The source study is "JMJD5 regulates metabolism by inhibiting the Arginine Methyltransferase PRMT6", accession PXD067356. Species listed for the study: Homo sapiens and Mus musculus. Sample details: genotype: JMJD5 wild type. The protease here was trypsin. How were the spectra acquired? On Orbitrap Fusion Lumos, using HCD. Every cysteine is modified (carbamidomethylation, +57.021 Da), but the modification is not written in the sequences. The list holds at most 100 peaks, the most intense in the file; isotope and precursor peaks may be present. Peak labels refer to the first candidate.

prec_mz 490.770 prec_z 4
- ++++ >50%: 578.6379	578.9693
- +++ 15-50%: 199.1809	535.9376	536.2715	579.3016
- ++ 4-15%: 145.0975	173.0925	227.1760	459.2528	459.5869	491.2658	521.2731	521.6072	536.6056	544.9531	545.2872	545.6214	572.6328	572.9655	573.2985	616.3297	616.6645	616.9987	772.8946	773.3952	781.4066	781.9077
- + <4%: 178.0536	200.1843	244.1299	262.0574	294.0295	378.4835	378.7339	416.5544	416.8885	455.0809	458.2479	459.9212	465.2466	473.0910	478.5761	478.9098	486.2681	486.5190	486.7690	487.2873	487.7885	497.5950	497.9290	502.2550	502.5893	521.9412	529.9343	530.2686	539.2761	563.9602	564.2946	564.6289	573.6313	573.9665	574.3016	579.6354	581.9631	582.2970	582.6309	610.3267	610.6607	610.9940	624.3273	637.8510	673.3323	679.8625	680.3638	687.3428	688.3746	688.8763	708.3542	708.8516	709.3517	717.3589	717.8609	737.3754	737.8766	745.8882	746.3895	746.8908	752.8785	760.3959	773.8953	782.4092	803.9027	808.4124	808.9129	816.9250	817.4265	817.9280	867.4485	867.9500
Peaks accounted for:
y7^2: 487.2873
y10^2: 637.8510
y11^2: 688.3746
y11^3: 459.2528
y12^2: 745.8882
y12^3: 497.5950
y13^2: 781.4066
y13^3: 521.2731
y14^2: 816.9250
y14^3: 544.9531
y15^2: 867.4485
y15^3: 578.6379
y16^3: 616.3297
b2: 227.1760
y11-NH3^2: 679.8625
y12-NH3^2: 737.3754
y13-NH3^2: 772.8946
y14-NH3^2: 808.4124
a2: 199.1809
parent-H2O^4: 486.2681
parent-NH3^4: 486.5190
int TA-CO: 145.0975
int TA: 173.0925
int TAA: 244.1299
a2 iso1: 200.1843
y11^3 iso1: 459.5869
y11^3 iso2: 459.9212
parent-NH3^4 iso1: 486.7690
y7^2 iso1: 487.7885
y12^3 iso1: 497.9290
y13^3 iso1: 521.6072
y13^3 iso2: 521.9412
y14^3 iso1: 545.2872
y14^3 iso2: 545.6214
y15^3 iso1: 578.9693
y15^3 iso2: 579.3016
y15^3 iso3: 579.6354
y16^3 iso1: 616.6645
y16^3 iso2: 616.9987
y11-NH3^2 iso1: 680.3638
y11^2 iso1: 688.8763
y12-NH3^2 iso1: 737.8766
y12^2 iso1: 746.3895
y12^2 iso2: 746.8908
y13-NH3^2 iso1: 773.3952
y13-NH3^2 iso2: 773.8953
y13^2 iso1: 781.9077
y13^2 iso2: 782.4092
y14-NH3^2 iso1: 808.9129
y14^2 iso1: 817.4265
y14^2 iso2: 817.9280
y15^2 iso1: 867.9500
Plausible peptides:
  LITAADTTAEQRRTERK - high
Formula: C80H142N28O29 | Theoretical neutral mass: 1959.0498 Da | Explained intensity: 75% | Cleavages seen: 8 of 16 | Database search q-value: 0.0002